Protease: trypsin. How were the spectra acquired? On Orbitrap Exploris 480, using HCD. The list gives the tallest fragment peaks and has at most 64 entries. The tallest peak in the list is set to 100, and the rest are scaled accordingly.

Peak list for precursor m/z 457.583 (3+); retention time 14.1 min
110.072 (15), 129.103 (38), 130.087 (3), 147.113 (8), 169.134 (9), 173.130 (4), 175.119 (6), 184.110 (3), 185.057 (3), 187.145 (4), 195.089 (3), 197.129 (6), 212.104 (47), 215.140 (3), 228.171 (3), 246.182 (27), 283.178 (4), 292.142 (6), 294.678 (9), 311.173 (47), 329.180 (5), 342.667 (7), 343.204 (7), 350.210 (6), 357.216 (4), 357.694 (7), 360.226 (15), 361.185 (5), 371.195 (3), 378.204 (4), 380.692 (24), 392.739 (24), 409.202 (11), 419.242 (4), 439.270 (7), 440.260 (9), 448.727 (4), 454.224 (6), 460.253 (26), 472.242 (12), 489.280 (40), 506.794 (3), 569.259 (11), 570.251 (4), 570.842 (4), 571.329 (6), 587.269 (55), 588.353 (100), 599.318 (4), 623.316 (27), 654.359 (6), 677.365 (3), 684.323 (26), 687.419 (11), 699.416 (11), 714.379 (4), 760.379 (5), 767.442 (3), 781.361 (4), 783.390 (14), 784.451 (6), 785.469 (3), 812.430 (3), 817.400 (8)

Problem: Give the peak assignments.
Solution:
y1-H2O 129.103
y1-NH3 130.087
y1 147.113
internal PV-CO 169.134
internal PV 197.129
y5++ 294.678
b6++ 342.667
internal DKL 357.216
y7++ 392.739
y11+++ 419.242
b4 472.242
y4 489.280
y9++ 506.794
b5-H2O 569.259
y10++ 570.842
b5 587.269
y5 588.353
b6 684.323
y6 687.419
y7-NH3 767.442
b7 783.390

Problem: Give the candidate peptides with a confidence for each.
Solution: DDKLDPVVGREK (very high)